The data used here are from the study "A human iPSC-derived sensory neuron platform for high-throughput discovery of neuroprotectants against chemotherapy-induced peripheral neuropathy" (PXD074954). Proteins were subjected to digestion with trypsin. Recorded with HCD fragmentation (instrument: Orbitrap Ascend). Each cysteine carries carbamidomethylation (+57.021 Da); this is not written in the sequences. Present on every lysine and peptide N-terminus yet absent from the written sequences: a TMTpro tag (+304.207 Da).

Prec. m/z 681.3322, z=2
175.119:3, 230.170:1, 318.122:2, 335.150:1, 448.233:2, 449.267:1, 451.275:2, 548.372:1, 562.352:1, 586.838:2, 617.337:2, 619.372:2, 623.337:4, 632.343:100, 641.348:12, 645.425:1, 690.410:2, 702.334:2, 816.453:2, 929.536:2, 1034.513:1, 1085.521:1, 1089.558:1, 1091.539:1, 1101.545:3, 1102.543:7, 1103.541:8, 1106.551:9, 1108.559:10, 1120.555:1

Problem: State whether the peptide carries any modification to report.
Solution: Yes. Modification list: phosphorylation on S7.

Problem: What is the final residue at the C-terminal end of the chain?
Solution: The residue is arginine (R).

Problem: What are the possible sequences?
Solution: GSLGAGS[Phospho]LCR 0.99

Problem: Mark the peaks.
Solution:
y1 175.119
y2-NH3 318.122
y2 335.150
y3 448.233
b2 449.267
b3 562.352
b4 619.372
prec-H3PO4++ 632.343
b5 690.410
y7-H3PO4 702.334
b7-H3PO4 816.453
b8-H3PO4 929.536
b9-H3PO4 1089.558

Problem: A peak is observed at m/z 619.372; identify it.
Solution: m/z 619.372 is due to b4, that is, the first 4 residues (GSLG), charge 1+.